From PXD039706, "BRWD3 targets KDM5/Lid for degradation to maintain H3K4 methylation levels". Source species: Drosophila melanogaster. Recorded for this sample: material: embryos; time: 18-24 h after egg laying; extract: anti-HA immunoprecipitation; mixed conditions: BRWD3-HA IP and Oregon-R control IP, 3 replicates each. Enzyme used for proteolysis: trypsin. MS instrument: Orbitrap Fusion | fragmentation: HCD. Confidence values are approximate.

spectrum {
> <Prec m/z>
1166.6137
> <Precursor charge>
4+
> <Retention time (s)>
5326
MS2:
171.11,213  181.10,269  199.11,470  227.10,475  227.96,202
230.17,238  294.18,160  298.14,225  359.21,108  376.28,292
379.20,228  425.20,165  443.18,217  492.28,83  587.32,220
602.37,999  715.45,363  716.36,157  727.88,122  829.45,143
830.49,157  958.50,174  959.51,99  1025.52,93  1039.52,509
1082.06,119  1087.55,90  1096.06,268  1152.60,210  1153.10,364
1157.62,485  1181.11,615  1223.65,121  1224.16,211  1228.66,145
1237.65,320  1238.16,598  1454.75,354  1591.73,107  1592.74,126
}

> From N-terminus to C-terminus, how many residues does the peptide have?
A total of 35 residues.

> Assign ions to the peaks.
y(1): 376.28
y(3): 602.37
y(4): 715.45
y(5): 830.49
y(6): 959.51
y(8): 1157.62
y(9): 1228.66
y(11): 1454.75
y(11)++: 727.88
b(1): 359.21
b(3): 587.32
b(4): 716.36
b(5): 829.45
b(6): 958.50
b(11): 1591.73
b(13)++: 1039.52
b(14)++: 1096.06
b(15)++: 1152.60
b(16)++: 1181.11
b(17)++: 1237.65
b(14)-NH3++: 1087.55
internal IG: 171.11
internal PT-H2O: 181.10
internal PT: 199.11
internal PE: 227.10
internal PEA: 298.14
internal PEPT: 425.20
internal PTED: 443.18
tag ion: 230.17
b(15)++ iso1: 1153.10
b(17)++ iso1: 1238.16
b(11) iso1: 1592.74

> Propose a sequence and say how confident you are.
[+229.1629]-ELDELEQENFDK[+229.1629]EIIGIPEPTPTLPEAPTEDLPEK[+229.1629]
Chance of being right: 0.99